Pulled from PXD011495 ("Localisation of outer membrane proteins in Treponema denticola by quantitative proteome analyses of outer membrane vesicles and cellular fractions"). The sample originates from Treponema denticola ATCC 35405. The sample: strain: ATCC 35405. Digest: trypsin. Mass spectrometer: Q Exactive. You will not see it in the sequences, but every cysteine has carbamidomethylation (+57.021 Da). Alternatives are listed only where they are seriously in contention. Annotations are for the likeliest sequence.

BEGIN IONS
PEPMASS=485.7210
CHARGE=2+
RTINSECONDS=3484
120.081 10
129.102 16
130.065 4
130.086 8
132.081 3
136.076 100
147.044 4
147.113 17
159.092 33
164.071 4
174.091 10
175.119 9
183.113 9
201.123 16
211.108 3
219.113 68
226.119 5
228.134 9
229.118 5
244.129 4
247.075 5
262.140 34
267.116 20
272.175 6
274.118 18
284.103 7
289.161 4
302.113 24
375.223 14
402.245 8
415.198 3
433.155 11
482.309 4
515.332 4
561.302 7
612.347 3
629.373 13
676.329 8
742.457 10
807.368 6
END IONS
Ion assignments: 129.102 y1-H2O | 130.086 y1-NH3 | 136.076 imm Y | 147.113 y1 | 159.092 imm W | 201.123 int(ID-CO) | 229.118 int(ID) | 244.129 y2-H2O | 247.075 int(MD) | 262.140 y2 | 267.116 a2 | 274.118 int(DW-CO) | 302.113 int(DW) | 375.223 y3 | 415.198 int(DWI) | 433.155 int(MDW) | 561.302 y4 | 676.329 y5 | 807.368 y6
Sequences that fit:
* YMDWIDK (0.99)
PTMs: none
Molecular formula: C45H63N9O13S
Theoretical neutral mass: 969.4266 Da
Bond coverage: 6 of 6
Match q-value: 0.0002
Protein: Mannosylglycerate hydrolase MGH1-like glycoside hydrolase domain-containing protein (TDE_0996, Q73P04)
Residues: 146-152
Species: Treponema denticola
Observed mass: 969.427 Da
Order not shown by the fragments: none